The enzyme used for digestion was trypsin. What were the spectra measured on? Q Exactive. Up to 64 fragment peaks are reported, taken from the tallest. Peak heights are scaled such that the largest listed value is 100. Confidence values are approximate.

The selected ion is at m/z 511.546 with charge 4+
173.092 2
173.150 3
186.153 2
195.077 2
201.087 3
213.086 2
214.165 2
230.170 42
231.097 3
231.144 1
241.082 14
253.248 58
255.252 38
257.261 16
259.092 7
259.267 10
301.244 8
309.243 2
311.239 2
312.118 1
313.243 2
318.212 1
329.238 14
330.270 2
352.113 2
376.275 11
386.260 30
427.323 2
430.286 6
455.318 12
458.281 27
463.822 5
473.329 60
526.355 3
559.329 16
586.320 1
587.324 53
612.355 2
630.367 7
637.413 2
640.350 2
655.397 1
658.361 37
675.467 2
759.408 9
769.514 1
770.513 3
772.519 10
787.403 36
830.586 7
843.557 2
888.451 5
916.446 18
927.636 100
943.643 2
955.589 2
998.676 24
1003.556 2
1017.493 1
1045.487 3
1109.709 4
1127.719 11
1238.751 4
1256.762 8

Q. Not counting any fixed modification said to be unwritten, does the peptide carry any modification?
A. Yes, record a TMT 6/10/11-plex tag on the N-terminus, a TMT 6/10/11-plex tag on K10 and a TMT 6/10/11-plex tag on K12.

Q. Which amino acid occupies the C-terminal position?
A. That is lysine (K).

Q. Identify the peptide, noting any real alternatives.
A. [TMT6plex]-VEEAEEEAPK[TMT6plex]PK[TMT6plex], 0.99

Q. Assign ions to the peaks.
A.
ion	m/z
int EA-CO	173.092
int EA	201.087
intact tag	230.170
int EE-CO	231.097
int EE-H2O	241.082
int EE	259.092
a1	301.244
b1	329.238
y1	376.275
a2	430.286
y2-H2O	455.318
b2	458.281
y2	473.329
int APK[TMT6plex]	526.355
a3	559.329
b3	587.324
a4	630.367
b4-H2O	640.350
int EAPK[TMT6plex]	655.397
b4	658.361
a5	759.408
b5	787.403
y3	830.586
a6	888.451
b6	916.446
y4	927.636
y5	998.676
a7	1017.493
b7	1045.487
y6-H2O	1109.709
y6	1127.719
y7-H2O	1238.751
y7	1256.762

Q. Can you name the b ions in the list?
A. b1, b2, b3, b4, b5, b6 and b7.

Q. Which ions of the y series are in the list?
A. y1, y2, y3, y4, y5, y6 and y7.

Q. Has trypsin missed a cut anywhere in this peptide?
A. None.

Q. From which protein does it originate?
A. Elongation factor 1-gamma (KIW84_015908, A0A9D5BRZ7, Pisum sativum), residues 244 to 255 (shared; other genes: 1).